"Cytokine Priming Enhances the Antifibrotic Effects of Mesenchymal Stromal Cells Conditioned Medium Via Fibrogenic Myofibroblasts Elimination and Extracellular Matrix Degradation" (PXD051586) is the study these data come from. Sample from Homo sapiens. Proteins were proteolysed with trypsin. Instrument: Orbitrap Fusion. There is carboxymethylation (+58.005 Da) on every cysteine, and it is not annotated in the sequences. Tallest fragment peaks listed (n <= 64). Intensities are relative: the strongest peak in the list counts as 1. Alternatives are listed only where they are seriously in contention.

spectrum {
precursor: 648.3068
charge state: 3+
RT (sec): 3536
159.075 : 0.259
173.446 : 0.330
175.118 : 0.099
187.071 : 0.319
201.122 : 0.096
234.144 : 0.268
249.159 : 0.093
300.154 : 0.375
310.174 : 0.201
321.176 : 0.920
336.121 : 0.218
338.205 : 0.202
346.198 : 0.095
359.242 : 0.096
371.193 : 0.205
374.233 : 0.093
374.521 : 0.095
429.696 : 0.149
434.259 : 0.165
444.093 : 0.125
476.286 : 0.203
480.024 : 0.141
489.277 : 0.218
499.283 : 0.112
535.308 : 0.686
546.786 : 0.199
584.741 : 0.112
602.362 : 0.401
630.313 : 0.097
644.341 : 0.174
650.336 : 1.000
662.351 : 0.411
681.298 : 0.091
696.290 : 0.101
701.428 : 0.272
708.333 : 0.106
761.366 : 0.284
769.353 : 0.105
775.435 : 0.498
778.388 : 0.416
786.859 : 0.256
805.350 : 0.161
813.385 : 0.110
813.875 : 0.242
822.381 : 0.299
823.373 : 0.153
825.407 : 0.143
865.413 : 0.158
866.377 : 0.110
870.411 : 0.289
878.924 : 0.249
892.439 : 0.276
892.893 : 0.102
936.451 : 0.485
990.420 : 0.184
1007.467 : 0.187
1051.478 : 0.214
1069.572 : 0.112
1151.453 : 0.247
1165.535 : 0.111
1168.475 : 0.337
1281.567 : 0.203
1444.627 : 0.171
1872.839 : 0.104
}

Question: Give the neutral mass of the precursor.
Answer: The m/z less the proton mass (1.00728), all multiplied by 3, is 1941.899 Da.

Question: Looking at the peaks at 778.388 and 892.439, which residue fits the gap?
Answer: Measured gap 114.051 versus residue mass 114.043: a match to asparagine (N).

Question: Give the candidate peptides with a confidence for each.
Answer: ADLAKYICDNQDTISSK
Confidence: 0.99

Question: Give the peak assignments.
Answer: a2 (159.08) | b2 (187.07) | int. IS (201.12) | y2 (234.14) | b3 (300.15) | y3 (321.18) | b4 (371.19) | y4 (434.26) | int. LAKY (476.29) | b5 (499.28) | y5 (535.31) | y10++ (584.74) | b6-H2O (644.34) | y6 (650.34) | b6 (662.35) | b12-NH3++ (696.29) | y7-NH3 (761.37) | b7 (775.44) | y7 (778.39) | y13++ (786.86) | y14-H2O++ (813.39) | y14-NH3++ (813.88) | y14++ (822.38) | y15-NH3++ (870.41) | y15++ (878.92) | y8 (892.44) | b8 (936.45) | y9 (1007.47) | b9 (1051.48) | y10-NH3 (1151.45) | b10 (1165.54) | y10 (1168.48) | y11 (1281.57) | y12 (1444.63)

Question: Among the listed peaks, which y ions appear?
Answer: y2, y3, y4, y5, y6, y7, y8, y9, y10, y11, y12, y13, y14 and y15.

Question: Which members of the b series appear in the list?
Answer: b2, b3, b4, b5, b6, b7, b8, b9 and b10.